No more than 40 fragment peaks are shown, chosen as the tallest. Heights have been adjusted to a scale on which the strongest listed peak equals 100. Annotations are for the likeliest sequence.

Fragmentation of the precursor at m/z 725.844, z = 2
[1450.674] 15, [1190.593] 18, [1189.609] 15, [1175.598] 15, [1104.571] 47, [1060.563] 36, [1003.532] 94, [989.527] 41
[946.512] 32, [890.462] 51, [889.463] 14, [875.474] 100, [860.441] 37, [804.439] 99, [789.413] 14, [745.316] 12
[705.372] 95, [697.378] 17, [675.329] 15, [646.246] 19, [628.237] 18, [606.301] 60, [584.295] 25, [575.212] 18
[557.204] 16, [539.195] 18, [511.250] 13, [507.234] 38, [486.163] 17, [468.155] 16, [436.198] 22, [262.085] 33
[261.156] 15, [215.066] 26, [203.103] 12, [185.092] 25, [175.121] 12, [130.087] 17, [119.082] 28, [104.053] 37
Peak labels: 130.087 is y1-NH3; 262.085 is b2; 584.295 is y5; 675.329 is y11^2; 697.378 is y6; 860.441 is y7; 1060.563 is y9; 1189.609 is y10; 1450.674 is p
Peptide: TC(cam)ESIYLGWGHK
Probability: 99%
Modifications: carbamidomethylation on C2; Formula: C65H95N17O19S; Bond coverage: 6 of 11; Neutral mass: 1449.673 Da

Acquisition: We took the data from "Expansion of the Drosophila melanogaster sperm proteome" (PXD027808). Organism of origin: Drosophila melanogaster. Protease for the digest: trypsin. Recorded on Q Exactive.